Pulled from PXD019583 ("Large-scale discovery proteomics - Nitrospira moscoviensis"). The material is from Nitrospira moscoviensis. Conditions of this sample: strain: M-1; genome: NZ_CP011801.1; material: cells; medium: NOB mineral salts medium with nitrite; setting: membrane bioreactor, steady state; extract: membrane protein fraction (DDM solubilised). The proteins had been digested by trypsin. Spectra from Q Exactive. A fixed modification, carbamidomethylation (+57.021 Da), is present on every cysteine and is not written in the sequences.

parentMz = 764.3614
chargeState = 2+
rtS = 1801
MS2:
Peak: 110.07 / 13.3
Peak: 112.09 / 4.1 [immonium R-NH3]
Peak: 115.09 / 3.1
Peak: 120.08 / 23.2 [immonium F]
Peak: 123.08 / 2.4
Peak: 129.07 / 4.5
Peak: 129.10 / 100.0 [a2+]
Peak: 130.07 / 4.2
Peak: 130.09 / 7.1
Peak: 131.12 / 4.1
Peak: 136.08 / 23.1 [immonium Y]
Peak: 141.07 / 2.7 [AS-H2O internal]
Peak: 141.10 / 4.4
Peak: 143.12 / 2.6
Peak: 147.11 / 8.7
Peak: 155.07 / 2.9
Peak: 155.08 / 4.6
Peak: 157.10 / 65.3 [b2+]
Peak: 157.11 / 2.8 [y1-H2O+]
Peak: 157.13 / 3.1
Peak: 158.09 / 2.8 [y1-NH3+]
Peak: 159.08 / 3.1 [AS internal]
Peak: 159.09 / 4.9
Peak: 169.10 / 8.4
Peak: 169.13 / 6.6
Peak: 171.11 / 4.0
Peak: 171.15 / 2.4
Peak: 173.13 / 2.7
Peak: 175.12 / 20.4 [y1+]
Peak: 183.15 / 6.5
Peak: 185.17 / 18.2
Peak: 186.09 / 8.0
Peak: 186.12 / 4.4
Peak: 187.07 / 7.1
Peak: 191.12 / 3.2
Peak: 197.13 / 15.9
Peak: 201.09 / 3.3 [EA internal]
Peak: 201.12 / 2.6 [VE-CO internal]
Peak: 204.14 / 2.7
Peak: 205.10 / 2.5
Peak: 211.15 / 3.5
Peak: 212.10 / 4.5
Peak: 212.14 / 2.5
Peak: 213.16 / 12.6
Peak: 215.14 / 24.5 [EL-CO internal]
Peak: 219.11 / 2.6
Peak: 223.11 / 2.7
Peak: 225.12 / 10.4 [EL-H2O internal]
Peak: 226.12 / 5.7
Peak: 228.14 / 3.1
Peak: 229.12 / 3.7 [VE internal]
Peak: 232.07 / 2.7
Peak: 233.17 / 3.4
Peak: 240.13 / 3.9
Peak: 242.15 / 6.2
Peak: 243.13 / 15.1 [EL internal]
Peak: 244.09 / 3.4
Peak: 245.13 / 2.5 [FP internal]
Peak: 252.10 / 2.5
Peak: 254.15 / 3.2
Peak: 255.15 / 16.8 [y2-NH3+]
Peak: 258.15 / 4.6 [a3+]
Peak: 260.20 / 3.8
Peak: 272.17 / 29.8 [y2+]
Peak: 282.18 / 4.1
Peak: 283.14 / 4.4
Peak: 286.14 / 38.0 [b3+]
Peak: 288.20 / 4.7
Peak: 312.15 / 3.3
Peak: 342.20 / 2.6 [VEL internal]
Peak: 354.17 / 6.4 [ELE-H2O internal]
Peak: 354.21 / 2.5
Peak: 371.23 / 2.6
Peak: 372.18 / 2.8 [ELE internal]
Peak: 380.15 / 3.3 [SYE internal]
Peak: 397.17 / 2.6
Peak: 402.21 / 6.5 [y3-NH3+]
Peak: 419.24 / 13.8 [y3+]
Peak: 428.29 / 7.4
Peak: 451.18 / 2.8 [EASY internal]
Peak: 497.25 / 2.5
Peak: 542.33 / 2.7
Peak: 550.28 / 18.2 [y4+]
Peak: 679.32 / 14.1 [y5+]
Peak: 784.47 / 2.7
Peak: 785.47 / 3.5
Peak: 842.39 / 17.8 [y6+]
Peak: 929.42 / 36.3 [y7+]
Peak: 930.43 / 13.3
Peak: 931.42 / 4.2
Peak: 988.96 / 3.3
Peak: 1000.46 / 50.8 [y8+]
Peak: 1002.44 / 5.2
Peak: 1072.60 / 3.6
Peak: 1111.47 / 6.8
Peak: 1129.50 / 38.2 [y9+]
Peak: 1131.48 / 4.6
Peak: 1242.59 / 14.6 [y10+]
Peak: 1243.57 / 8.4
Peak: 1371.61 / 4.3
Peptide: GVELEASYEMFPR (confidence 0.99)
Share of listed intensity explained: 66%; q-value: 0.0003; Protein match: TonB-dependent receptor (NITMOv2_1614, A0A0K2GAR6); Stretches of unproven order: G1-V2